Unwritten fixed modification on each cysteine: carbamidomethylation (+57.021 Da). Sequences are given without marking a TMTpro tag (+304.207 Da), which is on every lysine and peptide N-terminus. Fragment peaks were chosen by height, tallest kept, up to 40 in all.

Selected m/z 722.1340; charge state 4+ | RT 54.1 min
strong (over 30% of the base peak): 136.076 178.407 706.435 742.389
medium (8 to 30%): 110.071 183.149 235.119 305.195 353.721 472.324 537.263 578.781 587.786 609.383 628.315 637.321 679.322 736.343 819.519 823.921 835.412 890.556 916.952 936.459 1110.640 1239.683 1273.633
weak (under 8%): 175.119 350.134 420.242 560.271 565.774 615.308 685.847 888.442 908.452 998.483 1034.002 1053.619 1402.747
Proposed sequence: DSGDGVTHTVPIYEGYALPHAILR 99%
Calculated mass: 2884.5044 Da | Precursor mass error: +0.9 ppm | Explained intensity: 87% | Bond coverage: 19 of 23 | Observed mass: 2884.507 Da | Specificity: one end was not made by the enzyme | Residues whose order the peaks leave open: S2-D4, A21-L23
Fragment annotation: 175.119 [y1], 472.324 [y4], 609.383 [y5], 305.195 [y5^2], 706.435 [y6], 353.721 [y6^2], 819.519 [y7], 890.556 [y8], 1053.619 [y9], 1110.640 [y10], 1239.683 [y11], 1402.747 [y12], 420.242 [b1], 679.322 [b4], 736.343 [b5], 835.412 [b6], 936.459 [b7], 537.263 [b8^2], 587.786 [b9^2], 1273.633 [b10], 637.321 [b10^2], 685.847 [b11^2], 742.389 [b12^2], 823.921 [b13^2], 888.442 [b14^2], 916.952 [b15^2], 998.483 [b16^2], 1034.002 [b17^2], 578.781 [b9-H2O^2], 628.315 [b10-H2O^2], 235.119 [int. PH], 350.134 [int. YEG], 560.271 [int. PIYEG], 110.071 [H immonium], 136.076 [Y immonium]

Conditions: Source species: Homo sapiens. enzyme=trypsin. Instrument = Orbitrap Fusion Lumos; fragmentation = HCD.